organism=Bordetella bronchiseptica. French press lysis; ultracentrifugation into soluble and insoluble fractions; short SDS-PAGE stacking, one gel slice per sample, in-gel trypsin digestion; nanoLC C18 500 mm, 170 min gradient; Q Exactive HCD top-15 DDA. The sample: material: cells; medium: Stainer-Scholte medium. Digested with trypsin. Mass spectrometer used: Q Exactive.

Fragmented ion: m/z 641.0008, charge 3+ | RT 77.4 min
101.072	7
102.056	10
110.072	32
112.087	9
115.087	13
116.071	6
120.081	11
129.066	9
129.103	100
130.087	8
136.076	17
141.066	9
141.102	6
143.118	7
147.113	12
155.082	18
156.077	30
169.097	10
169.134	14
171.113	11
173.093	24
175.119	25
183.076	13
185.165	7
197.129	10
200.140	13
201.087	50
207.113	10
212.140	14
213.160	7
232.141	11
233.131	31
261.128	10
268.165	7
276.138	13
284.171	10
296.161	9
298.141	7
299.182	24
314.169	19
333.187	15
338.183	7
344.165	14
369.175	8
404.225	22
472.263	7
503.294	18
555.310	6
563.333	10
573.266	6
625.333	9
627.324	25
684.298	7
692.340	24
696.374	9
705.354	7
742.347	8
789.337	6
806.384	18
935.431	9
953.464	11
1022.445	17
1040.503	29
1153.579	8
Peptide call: EAIVAKPAEAGAADPVM[Oxidation]KH
Confidence in the match: 90%
Runners-up: none
Elemental formula: C83H137N23O27S | Calculated mass: 1919.9775 Da | Precursor error: +1.6 ppm | Backbone bonds with an ion: 7 of 18 | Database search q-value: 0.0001 | Protein's organism: Bordetella bronchiseptica | Observed mass: 1919.981 Da | Order taken from the database: E1-A2, V4-A13, V16-M17
Annotation:
101.072	7 "unknown"
102.056	10 "a1"
110.072	32 "Imm-H"
112.087	9 "unknown"
115.087	13 "unknown"
116.071	6 "unknown"
120.081	11 "unknown"
129.066	9 "unknown"
129.103	100 "unknown"
130.087	8 "unknown"
136.076	17 "unknown"
141.066	9 "unknown"
141.102	6 "unknown"
143.118	7 "unknown"
147.113	12 "unknown"
155.082	18 "unknown"
156.077	30 "y1"
169.097	10 "unknown"
169.134	14 "unknown"
171.113	11 "unknown"
173.093	24 "a2"
175.119	25 "unknown"
183.076	13 "b2-H2O"
185.165	7 "unknown"
197.129	10 "unknown"
200.140	13 "unknown"
201.087	50 "b2"
207.113	10 "unknown"
212.140	14 "unknown"
213.160	7 "unknown"
232.141	11 "unknown"
233.131	31 "unknown"
261.128	10 "unknown"
268.165	7 "unknown"
276.138	13 "unknown"
284.171	10 "y2"
296.161	9 "b3-H2O"
298.141	7 "internal-PAE"
299.182	24 "unknown"
314.169	19 "b3"
333.187	15 "unknown"
338.183	7 "unknown"
344.165	14 "internal-PVM[Oxidation]"
369.175	8 "internal-PAEA"
404.225	22 "unknown"
472.263	7 "unknown"
503.294	18 "unknown"
555.310	6 "unknown"
563.333	10 "unknown"
573.266	6 "unknown"
625.333	9 "unknown"
627.324	25 "y5"
684.298	7 "unknown"
692.340	24 "unknown"
696.374	9 "b15²⁺"
705.354	7 "unknown"
742.347	8 "y6"
789.337	6 "unknown"
806.384	18 "unknown"
935.431	9 "unknown"
953.464	11 "unknown"
1022.445	17 "unknown"
1040.503	29 "unknown"
1153.579	8 "unknown"